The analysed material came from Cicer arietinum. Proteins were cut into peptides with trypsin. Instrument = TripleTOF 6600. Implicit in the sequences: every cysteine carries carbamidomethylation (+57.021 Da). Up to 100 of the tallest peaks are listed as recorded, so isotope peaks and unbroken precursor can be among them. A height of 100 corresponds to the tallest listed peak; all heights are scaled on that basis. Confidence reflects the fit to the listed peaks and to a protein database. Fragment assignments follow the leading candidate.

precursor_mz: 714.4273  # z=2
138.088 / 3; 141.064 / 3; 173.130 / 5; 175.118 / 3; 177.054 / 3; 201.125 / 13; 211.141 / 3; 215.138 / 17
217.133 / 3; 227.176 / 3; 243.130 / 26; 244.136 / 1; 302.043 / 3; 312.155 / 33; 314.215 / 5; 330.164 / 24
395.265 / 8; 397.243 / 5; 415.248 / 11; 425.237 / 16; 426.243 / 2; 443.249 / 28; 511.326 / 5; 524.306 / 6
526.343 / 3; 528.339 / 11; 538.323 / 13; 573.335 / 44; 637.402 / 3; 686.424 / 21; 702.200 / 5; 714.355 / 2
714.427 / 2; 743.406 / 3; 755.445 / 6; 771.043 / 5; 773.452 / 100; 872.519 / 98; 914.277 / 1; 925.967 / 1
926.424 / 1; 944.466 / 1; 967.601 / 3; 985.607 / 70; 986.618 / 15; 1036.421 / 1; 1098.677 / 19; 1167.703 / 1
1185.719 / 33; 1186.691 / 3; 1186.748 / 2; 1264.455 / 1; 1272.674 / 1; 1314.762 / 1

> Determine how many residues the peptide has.
Number of residues: 13.

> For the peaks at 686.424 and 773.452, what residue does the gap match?
Subtraction gives 87.028, which matches the residue mass of serine (S) (87.032).

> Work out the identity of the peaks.
mz,ion
175.118,y1 +R
573.335,y5
686.424,y6 +L
773.452,y7 +S
872.519,y8 +V
985.607,y9 +L
1098.677,y10 +I
1185.719,y11 +S
1314.762,y12 +E
243.130,b2 +IE
330.164,b3 +S
443.249,b4 +I
755.445,y7-H2O
967.601,y9-H2O
1167.703,y11-H2O
312.155,b3-H2O
425.237,b4-H2O
538.323,b5-H2O
215.138,a2
714.427,parent^2+
173.130,int. SI-CO
201.125,int. SI
227.176,int. IL
397.243,int. VSLP
244.136,b2 iso1
426.243,b4-H2O iso1
986.618,y9 iso1

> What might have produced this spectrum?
{"IESILVSLPLTSR": "near certain, 99%"}

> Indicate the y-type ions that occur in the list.
y1, y5, y6, y7, y8, y9, y10, y11 and y12.

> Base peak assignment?
The signal at m/z 773.452 corresponds to y7, namely the last 7 residues (SLPLTSR), charge 1+.

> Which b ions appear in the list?
b2, b3 and b4.

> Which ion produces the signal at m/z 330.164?
What appears at m/z 330.164 is b3, namely the first 3 residues (IES), charge 1+.